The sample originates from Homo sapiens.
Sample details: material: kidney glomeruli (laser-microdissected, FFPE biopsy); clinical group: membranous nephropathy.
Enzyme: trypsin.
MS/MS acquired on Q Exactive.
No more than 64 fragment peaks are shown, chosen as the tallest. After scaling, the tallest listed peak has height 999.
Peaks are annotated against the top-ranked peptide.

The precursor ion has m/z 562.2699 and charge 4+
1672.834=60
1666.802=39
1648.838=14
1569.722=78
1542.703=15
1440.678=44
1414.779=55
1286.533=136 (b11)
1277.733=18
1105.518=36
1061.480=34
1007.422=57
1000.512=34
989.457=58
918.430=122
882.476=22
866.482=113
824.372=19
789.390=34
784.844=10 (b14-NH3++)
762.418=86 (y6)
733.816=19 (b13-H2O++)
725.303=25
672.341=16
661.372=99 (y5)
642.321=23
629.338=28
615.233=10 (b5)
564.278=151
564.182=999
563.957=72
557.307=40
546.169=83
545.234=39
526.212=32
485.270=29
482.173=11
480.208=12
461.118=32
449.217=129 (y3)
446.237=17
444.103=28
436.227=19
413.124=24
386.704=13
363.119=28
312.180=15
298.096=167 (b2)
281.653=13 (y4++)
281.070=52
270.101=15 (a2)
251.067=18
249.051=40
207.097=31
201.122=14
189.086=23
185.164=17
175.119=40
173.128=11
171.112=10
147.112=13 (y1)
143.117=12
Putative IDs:
- C[Carbamidomethyl]HPGYKPTTDEPTTVIC[Propionamide]QK | tentative, 40%
- none of these | tentative, 60%